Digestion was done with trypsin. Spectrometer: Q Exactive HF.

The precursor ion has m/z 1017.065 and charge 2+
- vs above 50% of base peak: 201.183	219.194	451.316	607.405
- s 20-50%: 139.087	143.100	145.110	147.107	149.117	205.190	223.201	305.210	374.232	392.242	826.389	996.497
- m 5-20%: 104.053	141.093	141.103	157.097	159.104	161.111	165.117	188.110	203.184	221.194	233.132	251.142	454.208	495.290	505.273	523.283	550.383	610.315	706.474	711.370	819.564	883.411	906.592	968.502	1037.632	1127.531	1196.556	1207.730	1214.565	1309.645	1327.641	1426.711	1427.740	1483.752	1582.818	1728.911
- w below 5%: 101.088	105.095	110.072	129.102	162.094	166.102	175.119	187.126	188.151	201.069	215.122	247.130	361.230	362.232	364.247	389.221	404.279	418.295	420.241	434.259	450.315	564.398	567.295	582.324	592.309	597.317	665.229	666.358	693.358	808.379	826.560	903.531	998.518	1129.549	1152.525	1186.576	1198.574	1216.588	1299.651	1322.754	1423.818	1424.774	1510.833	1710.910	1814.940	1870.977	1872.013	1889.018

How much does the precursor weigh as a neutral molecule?
2032.115 Da = 2 × (m/z − 1.00728).

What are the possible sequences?
[iTRAQ8plex]-SMSTDGLMSLVGVK[iTRAQ8plex], probability 0.99

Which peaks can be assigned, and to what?
104.05 → M immonium
129.10 → internal-VG-CO
157.10 → internal-VG
305.21 → cleaved tag
364.25 → a1
392.24 → b1
451.32 → y1
495.29 → a2
505.27 → b2-H2O
523.28 → b2
550.38 → y2
582.32 → a3
592.31 → b3-H2O
607.41 → y3
610.32 → b3
693.36 → b4-H2O
706.47 → y4
711.37 → b4
808.38 → b5-H2O
819.56 → y5
826.39 → b5
883.41 → b6
906.59 → y6
968.50 → a7
996.50 → b7
1037.63 → y7
1127.53 → b8
1186.58 → a9
1196.56 → b9-H2O
1207.73 → y9
1214.57 → b9
1299.65 → a10
1309.65 → b10-H2O
1322.75 → y10
1327.64 → b10
1423.82 → y11
1426.71 → b11
1483.75 → b12
1510.83 → y12
1582.82 → b13

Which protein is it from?
Citrate synthase (A0A3Q1FPA7), residues 470 to 483 (not unique: other genes encoding it, 1).